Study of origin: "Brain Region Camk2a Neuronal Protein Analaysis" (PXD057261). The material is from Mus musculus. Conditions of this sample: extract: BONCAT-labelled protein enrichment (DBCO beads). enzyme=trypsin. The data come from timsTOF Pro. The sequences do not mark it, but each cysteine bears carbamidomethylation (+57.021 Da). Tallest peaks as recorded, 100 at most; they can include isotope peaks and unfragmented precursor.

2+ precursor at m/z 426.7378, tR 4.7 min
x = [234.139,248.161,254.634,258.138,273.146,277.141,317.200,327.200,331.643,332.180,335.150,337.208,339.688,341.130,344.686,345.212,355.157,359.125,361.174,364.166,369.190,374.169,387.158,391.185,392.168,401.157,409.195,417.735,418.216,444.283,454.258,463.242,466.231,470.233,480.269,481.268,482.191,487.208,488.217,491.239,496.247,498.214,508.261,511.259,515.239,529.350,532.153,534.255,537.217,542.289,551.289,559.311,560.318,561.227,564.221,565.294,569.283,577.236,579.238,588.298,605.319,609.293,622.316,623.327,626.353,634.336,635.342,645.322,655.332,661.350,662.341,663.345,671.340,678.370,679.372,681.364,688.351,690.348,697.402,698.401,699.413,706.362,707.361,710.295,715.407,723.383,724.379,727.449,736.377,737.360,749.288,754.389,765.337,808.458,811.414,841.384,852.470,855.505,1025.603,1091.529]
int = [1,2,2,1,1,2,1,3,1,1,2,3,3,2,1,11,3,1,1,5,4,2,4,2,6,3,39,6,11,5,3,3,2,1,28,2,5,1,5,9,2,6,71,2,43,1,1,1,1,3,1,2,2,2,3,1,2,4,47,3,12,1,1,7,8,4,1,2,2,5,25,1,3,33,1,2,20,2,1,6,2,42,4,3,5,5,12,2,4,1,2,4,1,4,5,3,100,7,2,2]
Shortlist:
1. HRDVPTK	0.99
Mods: none
Calculated mass: 851.4613 Da
Precursor error: -0.4 ppm
Intensity explained: 56%
Bond coverage: 6 of 6
Taxon: Mus musculus
Order taken from the database: none
Annotation:
248.161 → y2
345.212 → y3
444.283 → y4
559.311 → y5
715.407 → y6
409.195 → b3
508.261 → b4
254.634 → b4²⁺
605.319 → b5
706.362 → b6
327.200 → y3-H2O
542.289 → y5-NH3
697.402 → y6-H2O
277.141 → b2-NH3
391.185 → b3-H2O
392.168 → b3-NH3
491.239 → b4-NH3
588.298 → b5-NH3
688.351 → b6-H2O
344.686 → b6-H2O²⁺
480.269 → a4
678.370 → a6
417.735 → precursor-H2O²⁺
852.470 → precursor
481.268 → a4 iso1
679.372 → a6 iso1
707.361 → b6 iso1